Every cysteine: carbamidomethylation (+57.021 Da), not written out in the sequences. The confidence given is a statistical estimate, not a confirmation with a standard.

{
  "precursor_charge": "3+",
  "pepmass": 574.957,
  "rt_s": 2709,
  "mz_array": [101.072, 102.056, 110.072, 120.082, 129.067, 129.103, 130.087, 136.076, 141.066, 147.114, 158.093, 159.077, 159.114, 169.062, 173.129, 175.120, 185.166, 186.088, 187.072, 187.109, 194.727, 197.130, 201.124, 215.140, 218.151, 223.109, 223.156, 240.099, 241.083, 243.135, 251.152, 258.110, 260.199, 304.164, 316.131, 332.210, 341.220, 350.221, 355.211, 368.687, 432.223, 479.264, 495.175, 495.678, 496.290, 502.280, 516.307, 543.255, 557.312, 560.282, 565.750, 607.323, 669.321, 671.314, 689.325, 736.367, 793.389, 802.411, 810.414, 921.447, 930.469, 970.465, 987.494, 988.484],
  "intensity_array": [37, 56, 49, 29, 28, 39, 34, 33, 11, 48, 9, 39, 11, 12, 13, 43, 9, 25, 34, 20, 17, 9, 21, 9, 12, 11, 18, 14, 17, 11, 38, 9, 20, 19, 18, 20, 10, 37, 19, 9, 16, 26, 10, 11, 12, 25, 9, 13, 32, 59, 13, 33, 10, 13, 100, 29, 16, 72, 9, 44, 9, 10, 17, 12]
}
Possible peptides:
- HLVQ(+0.98)QEGQLEQQER: 95%
Mods: deamidation on Q4; Calculated monoisotopic mass: 1721.8333 Da; Bonds covered: 12 of 13
Assigned peaks: 689.325 (y5), 802.411 (y6), 560.282 (y4), 102.056 (imm. E), 110.072 (imm. H), 921.447 (b8), 175.120 (y1), 159.077 (internal-EG-CO), 251.152 (b2), 350.221 (b3), 101.072 (imm. Q), 187.072 (internal-EG), 607.323 (b5), 736.367 (b6), 479.264 (b4), 186.088 (internal-GQ), 332.210 (b3-H2O), 304.164 (y2), 223.156 (a2), 987.494 (y8), 432.223 (y3), 793.389 (b7), 671.314 (y5-H2O), 543.255 (y4-NH3), 169.062 (internal-EG-H2O), 243.135 (internal-LE), 970.465 (y8-NH3), 215.140 (internal-LE-CO), 930.469 (y7), 258.110 (internal-Q(+0.98)Q), 368.687 (b6^2), 158.093 (y1-NH3)

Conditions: Sample source (organism): Homo sapiens. Sample conditions: material: saliva; clinical group: healthy; fraction: 3. The protease here was trypsin. The method of fragmentation was HCD.